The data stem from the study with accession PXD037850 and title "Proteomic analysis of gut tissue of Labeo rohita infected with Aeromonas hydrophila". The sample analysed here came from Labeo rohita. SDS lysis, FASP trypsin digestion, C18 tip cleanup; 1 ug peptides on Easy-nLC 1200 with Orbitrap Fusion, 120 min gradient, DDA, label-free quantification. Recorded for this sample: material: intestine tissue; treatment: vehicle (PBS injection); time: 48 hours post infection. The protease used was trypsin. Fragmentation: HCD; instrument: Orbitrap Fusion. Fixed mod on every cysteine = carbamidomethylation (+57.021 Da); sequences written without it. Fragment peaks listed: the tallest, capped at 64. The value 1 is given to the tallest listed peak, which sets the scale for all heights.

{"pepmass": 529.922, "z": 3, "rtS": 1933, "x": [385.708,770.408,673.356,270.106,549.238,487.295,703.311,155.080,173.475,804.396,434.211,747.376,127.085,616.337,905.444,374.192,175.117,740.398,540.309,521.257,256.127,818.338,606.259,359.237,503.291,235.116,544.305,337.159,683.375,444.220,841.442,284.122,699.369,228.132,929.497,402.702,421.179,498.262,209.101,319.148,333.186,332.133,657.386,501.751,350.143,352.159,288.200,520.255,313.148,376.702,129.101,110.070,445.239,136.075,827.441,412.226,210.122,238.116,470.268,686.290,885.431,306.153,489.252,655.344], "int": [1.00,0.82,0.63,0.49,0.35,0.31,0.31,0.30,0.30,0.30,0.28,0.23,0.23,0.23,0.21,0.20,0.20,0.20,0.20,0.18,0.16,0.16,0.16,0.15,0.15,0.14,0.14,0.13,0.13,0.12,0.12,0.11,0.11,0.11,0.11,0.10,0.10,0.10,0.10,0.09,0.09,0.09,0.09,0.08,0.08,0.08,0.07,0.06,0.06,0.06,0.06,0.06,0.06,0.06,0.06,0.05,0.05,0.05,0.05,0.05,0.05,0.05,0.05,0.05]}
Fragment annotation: imm H (110.070), int. PG-28 (127.085), int. PG (155.080), y1 (175.117), int. HA (209.101), int. PH (235.116), int. PGD (270.106), int. PGE (284.122), y2 (288.200), int. PHA (306.153), b3-18 (332.133), int. HAQ (337.159), b3 (350.143), b7^2+ (352.159), y3 (359.237), y7-18^2+ (376.702), y7^2+ (385.708), b4 (421.179), y8-18^2+ (434.211), y4-17 (470.268), y4 (487.295), y10^2+ (520.255), b5 (549.238), y5 (616.337), y6-18 (655.344), y6 (673.356), b7-17 (686.290), b7 (703.311), y7 (770.408), b8 (818.338), y8 (885.431)
Top hit: DPHAQPGDPGEQAIR (very high)
PTMs: none
Elemental formula: C66H102N22O24
Calculated monoisotopic mass: 1586.7437 Da
Matched intensity: 62%
Neutral mass: 1586.744 Da
Order taken from the database: D1-H3, P6-G7